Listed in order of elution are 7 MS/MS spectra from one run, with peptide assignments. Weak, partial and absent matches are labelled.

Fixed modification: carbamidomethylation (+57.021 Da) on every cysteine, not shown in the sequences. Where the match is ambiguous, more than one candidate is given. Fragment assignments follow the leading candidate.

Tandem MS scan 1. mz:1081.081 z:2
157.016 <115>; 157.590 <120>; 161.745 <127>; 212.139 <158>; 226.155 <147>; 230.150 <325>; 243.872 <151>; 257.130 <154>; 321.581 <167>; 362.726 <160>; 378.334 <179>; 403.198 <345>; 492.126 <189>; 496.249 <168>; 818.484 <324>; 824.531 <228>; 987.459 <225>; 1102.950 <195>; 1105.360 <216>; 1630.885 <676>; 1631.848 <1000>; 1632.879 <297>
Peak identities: 818.484 = y7; 1630.885 = y15; 403.198 = b4
Interpretation: GLMTKPDGSIIETPIISNFK
Probability: 60%
Other candidates: something unlisted (40%)
Measured neutral mass: 2160.147 Da

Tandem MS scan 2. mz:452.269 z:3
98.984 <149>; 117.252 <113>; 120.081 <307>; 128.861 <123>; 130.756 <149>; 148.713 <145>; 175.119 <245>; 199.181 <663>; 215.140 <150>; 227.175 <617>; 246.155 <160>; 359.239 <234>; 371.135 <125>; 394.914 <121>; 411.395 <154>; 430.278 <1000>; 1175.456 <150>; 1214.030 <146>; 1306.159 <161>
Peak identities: 175.119 = y1; 246.155 = y2; 359.239 = y3; 430.278 = y4; 227.175 = b2; 199.181 = a2
Interpretation: ILIIEDDLALAR
Probability: 90%
PTMs: none | Cleavages seen: 5 of 11 | Measured neutral mass: 1353.785 Da

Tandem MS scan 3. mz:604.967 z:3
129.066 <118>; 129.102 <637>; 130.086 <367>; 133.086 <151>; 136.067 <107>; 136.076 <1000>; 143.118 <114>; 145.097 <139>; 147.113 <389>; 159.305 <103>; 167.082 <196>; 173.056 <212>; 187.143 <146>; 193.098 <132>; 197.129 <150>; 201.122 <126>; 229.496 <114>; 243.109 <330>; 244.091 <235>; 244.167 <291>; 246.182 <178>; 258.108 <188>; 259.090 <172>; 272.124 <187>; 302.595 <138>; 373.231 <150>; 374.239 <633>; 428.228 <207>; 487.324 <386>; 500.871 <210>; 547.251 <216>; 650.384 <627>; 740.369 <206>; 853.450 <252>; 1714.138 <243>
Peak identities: 147.113 = y1; 246.182 = y2; 374.239 = y4; 487.324 = y5; 244.167 = y5^2+; 650.384 = y6; 272.124 = b3; 547.251 = b5; 129.102 = y1-H2O; 130.086 = y1-NH3; 129.066 = int(GA); 258.108 = int(EQ); 259.090 = int(EE); 136.076 = imm(Y)
Interpretation: AAEQFVEEMQYLGAVK
Probability: 90%
PTMs: none | Cleavages seen: 7 of 15 | Measured neutral mass: 1811.879 Da

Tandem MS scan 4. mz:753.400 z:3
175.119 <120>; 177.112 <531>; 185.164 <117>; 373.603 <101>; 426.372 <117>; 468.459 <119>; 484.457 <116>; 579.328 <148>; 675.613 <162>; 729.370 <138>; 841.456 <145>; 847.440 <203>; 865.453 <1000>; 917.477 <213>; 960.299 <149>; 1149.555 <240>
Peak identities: 175.119 = y1; 579.328 = y4; 865.453 = y7; 917.477 = b8; 847.440 = y7-H2O; 1149.555 = b10-H2O
Interpretation: IPTINTNYYSLLGTQLQYR
Probability: 60%
Other candidates: something unlisted (40%)
Measured neutral mass: 2257.178 Da

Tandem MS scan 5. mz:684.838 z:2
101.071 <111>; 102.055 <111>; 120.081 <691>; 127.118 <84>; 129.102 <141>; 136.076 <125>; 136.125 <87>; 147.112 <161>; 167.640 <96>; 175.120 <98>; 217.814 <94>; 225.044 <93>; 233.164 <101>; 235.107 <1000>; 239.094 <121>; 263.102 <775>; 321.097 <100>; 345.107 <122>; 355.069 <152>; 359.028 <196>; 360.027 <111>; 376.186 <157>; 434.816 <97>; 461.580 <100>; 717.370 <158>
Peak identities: 147.112 = y1; 717.370 = y6; 263.102 = b2; 376.186 = b3; 129.102 = y1-H2O; 235.107 = a2; 345.107 = int(DND); 102.055 = imm(E); 120.081 = imm(F)
Interpretation: DFIFEIDNDLK
Probability: 90%
PTMs: none | Cleavages seen: 4 of 10 | Measured neutral mass: 1367.661 Da

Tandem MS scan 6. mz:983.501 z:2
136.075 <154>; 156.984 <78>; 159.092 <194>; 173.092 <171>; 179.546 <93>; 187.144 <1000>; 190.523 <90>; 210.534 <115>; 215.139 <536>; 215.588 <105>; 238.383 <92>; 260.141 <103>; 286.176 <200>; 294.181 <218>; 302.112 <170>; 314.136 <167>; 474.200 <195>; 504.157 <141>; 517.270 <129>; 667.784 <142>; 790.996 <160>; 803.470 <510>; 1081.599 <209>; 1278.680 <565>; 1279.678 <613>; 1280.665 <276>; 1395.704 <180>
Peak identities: 294.181 = y2; 803.470 = y7; 1278.680 = y11; 215.139 = b2; 286.176 = b3; 187.144 = a2; 173.092 = int(AT); 302.112 = int(WD); 474.200 = int(ATWD); 136.075 = imm(Y); 159.092 = imm(W); 1279.678 = y11 M+1; 1280.665 = y11 M+2
Interpretation: TIATWDPYNTPIIADFK
Probability: 90%
PTMs: none | Cleavages seen: 5 of 16 | Measured neutral mass: 1964.987 Da

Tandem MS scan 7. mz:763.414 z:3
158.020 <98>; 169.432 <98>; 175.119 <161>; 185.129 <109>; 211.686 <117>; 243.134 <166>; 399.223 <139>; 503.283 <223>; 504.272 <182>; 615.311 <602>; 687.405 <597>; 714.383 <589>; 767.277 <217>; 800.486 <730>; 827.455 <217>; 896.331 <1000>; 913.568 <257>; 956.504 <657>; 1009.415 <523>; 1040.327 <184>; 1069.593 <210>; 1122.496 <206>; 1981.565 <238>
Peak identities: 503.283 = y4; 687.405 = y6; 800.486 = y7; 913.568 = y8; 243.134 = y4-H2O^2+
Interpretation: SNTPHPTLLNDNALLALLQDK
Probability: 60%
Other candidates: something unlisted (40%)
Measured neutral mass: 2287.220 Da

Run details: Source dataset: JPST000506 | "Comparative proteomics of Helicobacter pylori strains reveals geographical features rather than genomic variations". For digestion, trypsin was used.